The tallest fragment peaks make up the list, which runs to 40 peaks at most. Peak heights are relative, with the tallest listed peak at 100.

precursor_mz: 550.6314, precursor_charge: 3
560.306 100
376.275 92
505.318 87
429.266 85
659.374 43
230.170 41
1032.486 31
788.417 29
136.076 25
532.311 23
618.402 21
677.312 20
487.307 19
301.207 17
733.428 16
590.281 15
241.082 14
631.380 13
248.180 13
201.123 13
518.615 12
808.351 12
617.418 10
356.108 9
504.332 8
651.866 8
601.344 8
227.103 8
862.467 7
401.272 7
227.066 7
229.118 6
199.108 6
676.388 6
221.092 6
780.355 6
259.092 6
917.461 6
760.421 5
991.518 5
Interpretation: [+229.1629]-AQMVQ[+0.9840]EDLEK[+229.1629] (99%)
Formula: C65[13C]8H122N14[15N]2O24S; Calculated mass: 1648.8748 Da; Share of listed intensity explained: 79%; Protein match: Moesin (MSN, P26038); Species: Homo sapiens; Observed mass: 1648.872 Da; Stretches of unproven order: none
What each peak is: 201.123 [int. VQ[+0.9840]-CO], 229.118 [int. VQ[+0.9840]], 230.170 [whole tag], 241.082 [int. Q[+0.9840]E-H2O], 259.092 [int. Q[+0.9840]E], 301.207 [b1], 376.275 [y1], 401.272 [a2], 429.266 [b2], 487.307 [y2-H2O], 505.318 [y2], 532.311 [a3], 560.306 [b3], 618.402 [y3], 631.380 [a4], 659.374 [b4], 733.428 [y4], 760.421 [a5], 788.417 [b5], 862.467 [y5], 917.461 [b6], 991.518 [y6], 1032.486 [b7]

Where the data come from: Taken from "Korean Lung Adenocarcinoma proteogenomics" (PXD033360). The sample under study is from Homo sapiens. Digestion was done with trypsin. The fragmentation method was HCD, and the measurements were made on Q Exactive.